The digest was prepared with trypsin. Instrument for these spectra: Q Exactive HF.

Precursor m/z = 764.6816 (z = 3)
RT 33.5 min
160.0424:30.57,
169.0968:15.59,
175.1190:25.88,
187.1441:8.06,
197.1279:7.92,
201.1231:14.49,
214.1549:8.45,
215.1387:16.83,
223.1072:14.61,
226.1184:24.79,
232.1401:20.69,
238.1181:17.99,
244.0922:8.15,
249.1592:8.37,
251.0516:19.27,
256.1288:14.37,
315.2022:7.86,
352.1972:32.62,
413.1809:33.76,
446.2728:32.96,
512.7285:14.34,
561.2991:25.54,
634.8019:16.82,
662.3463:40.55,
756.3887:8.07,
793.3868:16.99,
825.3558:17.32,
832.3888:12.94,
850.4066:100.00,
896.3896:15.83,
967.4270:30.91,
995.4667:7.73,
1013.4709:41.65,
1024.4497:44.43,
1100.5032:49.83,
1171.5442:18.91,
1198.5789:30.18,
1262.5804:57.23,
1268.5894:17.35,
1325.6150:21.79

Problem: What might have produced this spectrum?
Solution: TLHPDNM(+15.99)AAGPASYGMTDTLGR
Match probability: 99%
Close rivals: none in contention

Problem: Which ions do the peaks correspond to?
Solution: 175.1190 (y1), 232.1401 (y2), 446.2728 (y4), 561.2991 (y5), 662.3463 (y6), 793.3868 (y7), 850.4066 (y8), 1013.4709 (y9), 1100.5032 (y10), 1171.5442 (y11), 1268.5894 (y12), 634.8019 (y12 2+), 1325.6150 (y13), 215.1387 (b2), 352.1972 (b3), 825.3558 (b7), 413.1809 (b7 2+), 896.3896 (b8), 967.4270 (b9), 1024.4497 (b10), 512.7285 (b10 2+), 995.4667 (y9-H2O), 197.1279 (b2-H2O), 832.3888 (b8-CH4SO), 187.1441 (a2), 169.0968 (int(PA)), 226.1184 (int(AGP)), 238.1181 (int(PAS-H2O)), 256.1288 (int(PAS))